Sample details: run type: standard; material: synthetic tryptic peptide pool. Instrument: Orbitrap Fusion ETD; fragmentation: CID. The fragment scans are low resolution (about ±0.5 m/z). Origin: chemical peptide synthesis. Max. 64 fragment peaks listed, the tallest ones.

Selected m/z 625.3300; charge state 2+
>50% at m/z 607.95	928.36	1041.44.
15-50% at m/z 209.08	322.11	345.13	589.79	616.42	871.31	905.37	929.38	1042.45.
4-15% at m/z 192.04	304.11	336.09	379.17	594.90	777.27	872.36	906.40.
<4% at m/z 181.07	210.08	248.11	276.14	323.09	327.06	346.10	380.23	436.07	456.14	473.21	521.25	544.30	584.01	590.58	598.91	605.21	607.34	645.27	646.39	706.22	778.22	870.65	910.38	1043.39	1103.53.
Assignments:
248.11 y2
345.13 y3
473.21 y4
544.30 y5
645.27 y6
871.31 y8
928.36 y9
1041.44 y10
521.25 y10++
589.79 y11++
209.08 b2
322.11 b3
379.17 b4
605.21 b6
777.27 b8
905.37 b9
327.06 y3-H2O
456.14 y4-NH3
910.38 y9-H2O
192.04 b2-NH3
304.11 b3-H2O
181.07 a2
616.42 precursor-H2O++
380.23 b4 isotope
646.39 y6 isotope
778.22 b8 isotope
872.36 y8 isotope
906.40 b9 isotope
929.38 y9 isotope
1042.45 y10 isotope
Sequence: AHLGPETAQPTK
Estimated probability: 99%
Modifications: none
Elemental formula: C54H88N16O18
Theoretical neutral mass: 1248.6463 Da
Measured neutral mass: 1248.645 Da